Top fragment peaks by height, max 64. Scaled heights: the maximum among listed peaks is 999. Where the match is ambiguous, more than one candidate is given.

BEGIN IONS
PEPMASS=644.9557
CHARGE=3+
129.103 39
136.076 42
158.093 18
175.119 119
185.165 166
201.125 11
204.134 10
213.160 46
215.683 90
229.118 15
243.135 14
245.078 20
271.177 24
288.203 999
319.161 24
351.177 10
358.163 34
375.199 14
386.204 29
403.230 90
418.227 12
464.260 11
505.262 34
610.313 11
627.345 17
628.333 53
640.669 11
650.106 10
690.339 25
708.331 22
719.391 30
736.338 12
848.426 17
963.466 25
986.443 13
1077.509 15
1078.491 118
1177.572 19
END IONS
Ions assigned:
175.12 → y1
375.20 → y3
690.34 → y6
351.18 → b3
464.26 → b4
708.33 → b6
158.09 → y1-NH3
136.08 → Imm-Y
Hits:
1) HNVIDEYDEQSEVAER (confidence 0.90)
Calculated monoisotopic mass: 1931.8497 Da | Precursor mass error: -2.3 ppm | Intensity explained: 12% | Protein match: Thioredoxin domain-containing protein (LOC100829825, I1IAR3) | Taxon: Brachypodium distachyon | Order taken from the database: H1-V3, D5-E6, Y7-Q10, S11-V13, A14-E15

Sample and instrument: Organism(s): Brachypodium distachyon. The study looks for proteins that interact with the Brachypodium distachyon Regulator of Stress and Flowering protein (BdRFS) in healthy leaf tissue. An N-terminally His-SUMO-tagged BdRFS, truncated by its first 45 residues to make it soluble, was used as bait for co-immunoprecipitation, and the eluted proteins were identified by LC-MS/MS. Recorded for this sample: material: leaf; health: healthy; extract: co-immunoprecipitation eluate, in-gel trypsin digest. Protein cleavage by trypsin. Measured on Q Exactive HF. Multiply charged fragments may be listed at their singly charged m/z, since the data were charge-deconvoluted.